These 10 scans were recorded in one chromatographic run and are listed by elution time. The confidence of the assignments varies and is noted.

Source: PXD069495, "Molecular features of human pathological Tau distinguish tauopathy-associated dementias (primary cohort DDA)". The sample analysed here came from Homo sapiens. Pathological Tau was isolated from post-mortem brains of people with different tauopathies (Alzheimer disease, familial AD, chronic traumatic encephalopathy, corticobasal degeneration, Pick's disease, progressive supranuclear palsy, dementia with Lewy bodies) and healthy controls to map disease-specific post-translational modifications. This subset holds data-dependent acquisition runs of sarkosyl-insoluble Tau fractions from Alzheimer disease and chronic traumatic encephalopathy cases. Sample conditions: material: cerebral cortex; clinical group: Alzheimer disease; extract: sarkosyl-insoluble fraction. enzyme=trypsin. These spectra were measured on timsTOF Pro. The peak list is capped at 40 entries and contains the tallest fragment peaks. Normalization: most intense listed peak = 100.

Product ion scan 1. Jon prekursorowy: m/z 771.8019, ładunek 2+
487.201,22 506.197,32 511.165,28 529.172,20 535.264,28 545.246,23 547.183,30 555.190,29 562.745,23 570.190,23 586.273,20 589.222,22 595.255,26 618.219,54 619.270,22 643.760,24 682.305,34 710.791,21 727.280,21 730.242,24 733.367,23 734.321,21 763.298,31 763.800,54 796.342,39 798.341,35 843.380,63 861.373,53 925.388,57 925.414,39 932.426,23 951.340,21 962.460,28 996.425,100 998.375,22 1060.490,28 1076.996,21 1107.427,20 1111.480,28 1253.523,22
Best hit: DC(+71.04)EQAENW(+31.99)M(+15.99)AAR, 0.85
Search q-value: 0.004; Taxon: Homo sapiens; Order not shown by the fragments: D1-C2, W8-R12
Peaks accounted for:
mz,ion
682.305,y5
796.342,y6
925.388,y7
996.425,y8
562.745,y9++
1253.523,y10
547.183,b4
618.219,b5
932.426,y8-CH4SO
1060.490,y9-CH4SO
529.172,b4-H2O
730.242,b6-NH3
763.298,parent-NH3++
763.800,parent-NH3++ 13C

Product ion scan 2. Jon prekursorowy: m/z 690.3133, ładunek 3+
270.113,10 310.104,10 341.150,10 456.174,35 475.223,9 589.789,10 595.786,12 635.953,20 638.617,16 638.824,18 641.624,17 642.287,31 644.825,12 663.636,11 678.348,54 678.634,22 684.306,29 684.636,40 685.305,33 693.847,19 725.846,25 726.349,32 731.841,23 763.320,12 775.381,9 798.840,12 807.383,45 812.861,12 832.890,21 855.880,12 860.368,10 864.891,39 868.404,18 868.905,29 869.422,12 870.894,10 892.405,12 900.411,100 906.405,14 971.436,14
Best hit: EQADYC(+71.04)VS(+27.99)HMKPYVDGK, 0.25 or EQADYC(+71.04)VSHMK(+27.99)PYVDGK, 0.15
Peaks accounted for (first sequence):
mz,ion
678.348,y6
644.825,y11++
731.841,y12++
870.894,y14++
906.405,y15++
684.306,parent-H2O+++
684.636,parent-NH3+++
475.223,internal PYVD

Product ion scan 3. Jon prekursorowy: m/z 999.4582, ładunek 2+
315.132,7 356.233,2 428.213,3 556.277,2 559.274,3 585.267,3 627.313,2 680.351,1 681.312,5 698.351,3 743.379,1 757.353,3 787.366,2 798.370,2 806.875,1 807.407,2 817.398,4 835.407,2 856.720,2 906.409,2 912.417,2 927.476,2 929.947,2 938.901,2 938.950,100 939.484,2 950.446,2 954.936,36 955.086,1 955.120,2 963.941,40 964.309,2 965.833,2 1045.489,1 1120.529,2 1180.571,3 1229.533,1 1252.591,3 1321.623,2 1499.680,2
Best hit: none found

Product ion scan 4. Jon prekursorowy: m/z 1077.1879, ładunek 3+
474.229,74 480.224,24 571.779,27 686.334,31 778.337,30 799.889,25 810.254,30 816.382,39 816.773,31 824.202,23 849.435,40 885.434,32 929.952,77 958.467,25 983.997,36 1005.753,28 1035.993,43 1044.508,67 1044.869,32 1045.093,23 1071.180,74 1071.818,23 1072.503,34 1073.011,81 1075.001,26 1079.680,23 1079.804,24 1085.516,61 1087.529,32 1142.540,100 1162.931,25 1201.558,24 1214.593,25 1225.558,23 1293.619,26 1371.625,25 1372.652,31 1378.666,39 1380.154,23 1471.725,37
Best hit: GPSGPP(+15.99)GPDGNKGEP(+15.99)GVVGAVGTAGP(+15.99)SGPSGLP(+15.99)GER, 0.30
Peaks accounted for:
mz,ion
474.229,y4
885.434,y9
1085.516,y11
1142.540,y12
571.779,y12++
1371.625,y15
686.334,y15++
799.889,y18++
849.435,y19++
983.997,y22++
778.337,b9
816.382,b18++
929.952,b21++
958.467,b22++
1044.508,b24++
1073.011,b25++
1201.558,b28++
1293.619,b30++
1378.666,b32++
1035.993,b24-NH3++
1071.180,parent-H2O+++

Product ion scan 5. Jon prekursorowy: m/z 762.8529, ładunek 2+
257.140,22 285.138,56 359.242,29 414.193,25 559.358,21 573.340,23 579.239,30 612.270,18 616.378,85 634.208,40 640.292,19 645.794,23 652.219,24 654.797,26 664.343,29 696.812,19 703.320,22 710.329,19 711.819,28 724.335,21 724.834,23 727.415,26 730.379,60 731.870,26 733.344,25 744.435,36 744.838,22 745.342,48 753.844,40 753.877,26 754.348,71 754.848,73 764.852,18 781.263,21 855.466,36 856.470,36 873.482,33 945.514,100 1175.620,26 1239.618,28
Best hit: ENLLEEQGSIALR and an iron(III) ion in place of three protons (+52.911 Da), position not fixed by the fragments, 0.40
Peaks accounted for:
mz,ion
359.242,y3
559.358,y5
616.378,y6
744.435,y7
873.482,y8
652.219,b5
781.263,b6
727.415,y7-NH3
855.466,y8-H2O
634.208,b5-H2O
753.844,parent-H2O++
754.348,parent-NH3++
754.848,parent-NH3++ 13C
856.470,y8-H2O 13C

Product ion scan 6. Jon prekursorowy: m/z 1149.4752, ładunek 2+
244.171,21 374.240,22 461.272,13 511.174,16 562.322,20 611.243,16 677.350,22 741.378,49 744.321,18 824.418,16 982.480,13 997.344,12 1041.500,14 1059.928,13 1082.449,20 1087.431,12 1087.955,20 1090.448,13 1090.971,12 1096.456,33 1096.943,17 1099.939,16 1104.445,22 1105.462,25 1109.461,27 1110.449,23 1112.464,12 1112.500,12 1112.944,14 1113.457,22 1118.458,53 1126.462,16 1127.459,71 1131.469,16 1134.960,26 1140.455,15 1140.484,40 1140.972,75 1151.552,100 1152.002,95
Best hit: DLNSQADSLMTSSAFDTSQVK + an iron(III) ion in place of three protons (+52.911 Da) (site open), 0.40
Peaks accounted for:
mz,ion
374.240,y3
461.272,y4
562.322,y5
677.350,y6
824.418,y7
982.480,y9
997.344,b9
1140.455,parent-H2O++
1140.972,parent-NH3++

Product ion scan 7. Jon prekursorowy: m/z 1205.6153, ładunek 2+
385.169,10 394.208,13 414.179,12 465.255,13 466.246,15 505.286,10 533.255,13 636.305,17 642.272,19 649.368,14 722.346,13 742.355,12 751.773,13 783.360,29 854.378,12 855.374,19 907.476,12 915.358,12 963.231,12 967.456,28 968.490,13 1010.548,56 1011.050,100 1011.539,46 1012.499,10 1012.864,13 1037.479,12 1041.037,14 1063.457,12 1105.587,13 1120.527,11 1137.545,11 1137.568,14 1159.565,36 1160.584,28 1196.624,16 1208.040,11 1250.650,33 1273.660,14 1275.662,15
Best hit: unknown

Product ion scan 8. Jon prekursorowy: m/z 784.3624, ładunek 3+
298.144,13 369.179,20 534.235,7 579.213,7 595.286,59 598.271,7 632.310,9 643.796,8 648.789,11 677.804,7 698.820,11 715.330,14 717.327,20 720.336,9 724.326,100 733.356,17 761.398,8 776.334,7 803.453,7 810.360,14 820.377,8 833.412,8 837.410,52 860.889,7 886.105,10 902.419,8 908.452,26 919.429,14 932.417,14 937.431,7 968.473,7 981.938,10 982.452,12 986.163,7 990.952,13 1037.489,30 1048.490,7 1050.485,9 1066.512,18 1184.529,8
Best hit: VASNPYTWFTM(+15.99)EALEETW(+3.99)R, 0.85
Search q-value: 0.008; Taxon: Homo sapiens; Order not shown by the fragments: V1-Y6, E16-R19
Peaks accounted for:
mz,ion
595.286,y4
298.144,y4++
724.326,y5
837.410,y6
908.452,y7
1037.489,y8
1184.529,y9
632.310,b6
733.356,b7
919.429,b8
1066.512,b9
820.377,y6-NH3
981.938,y15-NH3++
715.330,b7-H2O
902.419,b8-NH3
1048.490,b9-H2O
598.271,internal YTWF

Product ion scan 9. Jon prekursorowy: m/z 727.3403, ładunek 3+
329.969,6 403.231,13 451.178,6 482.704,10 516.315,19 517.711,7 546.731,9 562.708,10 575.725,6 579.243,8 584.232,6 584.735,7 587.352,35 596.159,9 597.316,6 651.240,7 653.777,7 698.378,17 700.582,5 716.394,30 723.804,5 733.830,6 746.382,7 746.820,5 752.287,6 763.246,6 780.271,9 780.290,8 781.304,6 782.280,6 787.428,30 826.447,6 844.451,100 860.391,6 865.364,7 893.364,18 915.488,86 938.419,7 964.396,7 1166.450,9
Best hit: ALINADELASDVAGAEALLDR + an iron(III) ion in place of three protons (+52.911 Da) (site open), 0.90
Taxon: Homo sapiens
Peaks accounted for:
mz,ion
403.231,y3
516.315,y4
587.352,y5
716.394,y6
787.428,y7
844.451,y8
915.488,y9
651.240,b6
780.271,b7
893.364,b8
964.396,b9
1166.450,b11
698.378,y6-H2O
826.447,y8-H2O
763.246,b7-NH3
865.364,a8

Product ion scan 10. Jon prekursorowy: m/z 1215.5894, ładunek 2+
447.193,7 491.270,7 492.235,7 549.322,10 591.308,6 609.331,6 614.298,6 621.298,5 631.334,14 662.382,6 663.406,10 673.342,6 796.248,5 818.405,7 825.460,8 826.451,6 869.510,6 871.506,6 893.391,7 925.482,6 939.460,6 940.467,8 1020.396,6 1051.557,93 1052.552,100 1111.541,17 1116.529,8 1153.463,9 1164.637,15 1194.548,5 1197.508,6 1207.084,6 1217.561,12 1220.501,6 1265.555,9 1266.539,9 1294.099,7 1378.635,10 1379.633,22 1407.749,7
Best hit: VFIMDN(+0.98)C(+71.04)EELIPEYLNFIR, 0.50
Peaks accounted for:
mz,ion
549.322,y4
825.460,y6
1051.557,y8
1164.637,y9
491.270,b4
1153.463,b9
1266.539,b10
1379.633,b11
1207.084,parent-NH3++
1052.552,y8 13C